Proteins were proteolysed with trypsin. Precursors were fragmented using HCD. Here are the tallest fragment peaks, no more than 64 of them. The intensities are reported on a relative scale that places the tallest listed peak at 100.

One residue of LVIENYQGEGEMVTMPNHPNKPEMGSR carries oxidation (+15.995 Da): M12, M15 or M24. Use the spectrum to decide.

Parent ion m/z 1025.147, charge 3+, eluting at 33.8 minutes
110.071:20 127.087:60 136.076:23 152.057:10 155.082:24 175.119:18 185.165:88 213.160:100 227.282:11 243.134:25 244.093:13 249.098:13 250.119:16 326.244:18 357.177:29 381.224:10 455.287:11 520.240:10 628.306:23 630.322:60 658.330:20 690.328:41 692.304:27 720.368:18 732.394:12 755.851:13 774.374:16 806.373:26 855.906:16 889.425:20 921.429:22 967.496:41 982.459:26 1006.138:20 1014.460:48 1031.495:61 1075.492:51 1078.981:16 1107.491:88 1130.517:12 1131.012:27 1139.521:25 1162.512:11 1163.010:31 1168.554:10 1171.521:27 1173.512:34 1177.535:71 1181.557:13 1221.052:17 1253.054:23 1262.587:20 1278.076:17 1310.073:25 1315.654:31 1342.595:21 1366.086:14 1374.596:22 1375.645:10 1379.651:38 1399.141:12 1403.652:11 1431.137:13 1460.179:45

Modification site M24, peptide LVIENYQGEGEMVTMPNHPNKPEM(+15.99)GSR. Compatible with y_12++ at 690.328, y_9+ at 1031.495 and y_12+ at 1379.651: M24. Not compatible: M15. What is seen for y_12++ at 690.328, y_9+ at 1031.495 and y_12+ at 1379.651 fits M24 and does not fit M12.

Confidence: very strong
Assignments: y_1+ (175.119); y_6+ (692.304); y_9+ (1031.495); y_10+ (1168.554); y_12+ (1379.651); y_12++ (690.328); y_13++ (755.851); y_14++ (806.373); y_15++ (855.906); y_16++ (921.429); y_18++ (1014.460); y_19++ (1078.981); y_20++ (1107.491); y_21++ (1171.521); y_22++ (1253.054); y_23++ (1310.073); y_24++ (1374.596); y_25++ (1431.137); b_2+ (213.160); b_3+ (326.244); b_4+ (455.287); b_6+ (732.394); y_6-CH4SO+ (628.306); y_9-CH4SO+ (967.496); y_12-CH4SO+ (1315.654); y_12-CH4SO++ (658.330); y_14-CH4SO++ (774.374); y_16-CH4SO++ (889.425); y_18-CH4SO++ (982.459); y_20-CH4SO++ (1075.492); y_21-CH4SO++ (1139.521); y_21-H2O++ (1162.512); y_21-NH3++ (1163.010); y_22-CH4SO++ (1221.052); y_23-CH4SO++ (1278.076); y_24-CH4SO++ (1342.595); y_24-NH3++ (1366.086); y_25-CH4SO++ (1399.141); a_2+ (185.165); internal IE (243.134); internal EN (244.093); internal IEN (357.177); internal IENY (520.240); imm(H) (110.071); imm(Y) (136.076)